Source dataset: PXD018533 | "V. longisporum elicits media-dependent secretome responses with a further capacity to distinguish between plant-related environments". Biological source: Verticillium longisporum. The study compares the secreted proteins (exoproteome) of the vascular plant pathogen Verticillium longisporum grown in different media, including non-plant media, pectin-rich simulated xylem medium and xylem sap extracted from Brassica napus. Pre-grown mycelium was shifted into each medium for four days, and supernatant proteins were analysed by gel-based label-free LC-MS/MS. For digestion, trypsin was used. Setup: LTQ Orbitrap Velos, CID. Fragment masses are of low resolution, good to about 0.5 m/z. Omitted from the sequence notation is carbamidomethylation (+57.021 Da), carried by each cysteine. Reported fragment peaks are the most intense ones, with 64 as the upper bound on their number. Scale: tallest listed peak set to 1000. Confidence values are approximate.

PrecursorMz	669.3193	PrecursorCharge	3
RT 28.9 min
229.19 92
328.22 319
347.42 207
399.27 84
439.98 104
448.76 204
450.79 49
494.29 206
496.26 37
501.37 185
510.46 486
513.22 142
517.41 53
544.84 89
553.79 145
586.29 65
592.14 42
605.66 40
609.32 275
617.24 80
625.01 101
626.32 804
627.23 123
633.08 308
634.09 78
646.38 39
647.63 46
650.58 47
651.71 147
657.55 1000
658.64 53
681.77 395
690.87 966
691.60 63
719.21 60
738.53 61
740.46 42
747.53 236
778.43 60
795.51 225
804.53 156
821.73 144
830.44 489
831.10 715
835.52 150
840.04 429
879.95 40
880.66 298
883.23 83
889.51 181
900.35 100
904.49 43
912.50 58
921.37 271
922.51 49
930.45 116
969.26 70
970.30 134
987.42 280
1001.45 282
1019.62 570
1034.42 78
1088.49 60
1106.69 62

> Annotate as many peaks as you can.
  347.42 y3
  517.41 y5
  778.43 y7
  835.52 y8
  1019.62 y10
  510.46 y10++
  1106.69 y11
  553.79 y11++
  690.87 y13++
  747.53 y14++
  804.53 y15++
  840.04 y16++
  889.51 y17++
  229.19 b2
  328.22 b3
  399.27 b4
  513.22 b5
  626.32 b6
  740.46 b7
  900.35 b8
  987.42 b9
  494.29 b9++
  586.29 b11++
  830.44 b16++
  930.45 b18++
  904.49 y9-H2O
  501.37 y10-H2O++
  544.84 y11-H2O++
  625.01 y12-H2O++
  738.53 y14-H2O++
  795.51 y15-H2O++
  496.26 b5-NH3
  609.32 b6-NH3
  880.66 y17-H2O++ or b17++
  627.23 b6 13C

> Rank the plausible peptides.
NNVANINCSPSGTCGITVK (very high, 99%)

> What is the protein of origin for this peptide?
Endo-xylogalacturonan hydrolase A like protein (HYQ45_000380, A0A8I3A1A0), residues 358 to 376; number of other genes with the same peptide: 1.

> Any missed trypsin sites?
Count: 0.

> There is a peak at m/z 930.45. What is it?
For m/z 930.45, the assignment is b18++: the first 18 residues (NNVANINCSPSGTCGITV), charge 2+.